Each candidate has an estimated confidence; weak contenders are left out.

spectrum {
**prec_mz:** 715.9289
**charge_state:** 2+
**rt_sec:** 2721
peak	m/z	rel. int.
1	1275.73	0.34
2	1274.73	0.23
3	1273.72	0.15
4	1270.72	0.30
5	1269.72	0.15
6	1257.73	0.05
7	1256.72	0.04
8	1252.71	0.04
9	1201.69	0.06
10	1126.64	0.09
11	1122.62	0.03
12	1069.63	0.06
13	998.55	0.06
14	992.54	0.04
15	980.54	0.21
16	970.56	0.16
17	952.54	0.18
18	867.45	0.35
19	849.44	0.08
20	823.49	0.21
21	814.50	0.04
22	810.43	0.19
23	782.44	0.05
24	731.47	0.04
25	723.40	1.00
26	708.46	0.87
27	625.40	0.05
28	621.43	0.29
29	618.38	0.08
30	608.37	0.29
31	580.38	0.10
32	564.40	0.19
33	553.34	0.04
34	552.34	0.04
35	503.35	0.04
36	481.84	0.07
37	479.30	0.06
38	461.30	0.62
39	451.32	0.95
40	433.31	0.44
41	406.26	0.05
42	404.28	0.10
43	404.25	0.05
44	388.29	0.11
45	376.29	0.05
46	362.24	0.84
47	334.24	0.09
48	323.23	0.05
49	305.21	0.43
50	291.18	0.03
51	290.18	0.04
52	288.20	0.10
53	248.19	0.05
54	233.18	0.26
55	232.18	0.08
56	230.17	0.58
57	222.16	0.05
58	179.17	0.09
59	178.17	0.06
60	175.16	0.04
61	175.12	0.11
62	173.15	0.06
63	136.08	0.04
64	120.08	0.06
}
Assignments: [(451.32, "y1+"), (564.40, "y2+"), (621.43, "y3+"), (708.46, "y4+"), (823.49, "y5+"), (970.56, "y6+"), (1069.63, "y7+"), (362.24, "b1+"), (461.30, "b2+"), (608.37, "b3+"), (723.40, "b4+"), (810.43, "b5+"), (867.45, "b6+"), (980.54, "b7+"), (952.54, "y6-H2O+"), (849.44, "b6-H2O+"), (334.24, "a1+"), (433.31, "a2+"), (580.38, "a3+"), (782.44, "a5+"), (120.08, "imm F"), (305.21, "intact tag")]
Peptide matches:
  (tmtpro)-GVFDSGLK(tmtpro) 0.99
Molecular formula: C53[13C]14H109N11[15N]4O18
Calculated mass: 1429.8426 Da
Matched intensity: 66%
Cleavages seen: 7 of 7
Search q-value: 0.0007
Source protein: Succinate--CoA ligase [GDP-forming] subunit beta, mitochondrial (Suclg2, A0A8I6AHY6)
Residues: 104-111
Species: Rattus norvegicus
Measured neutral mass: 1429.843 Da
Residues whose order the peaks leave open: none

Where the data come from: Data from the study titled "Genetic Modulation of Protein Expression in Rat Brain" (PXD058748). The biological material was derived from Rattus norvegicus. Protease: trypsin. How were the spectra acquired? On Orbitrap Fusion, using HCD.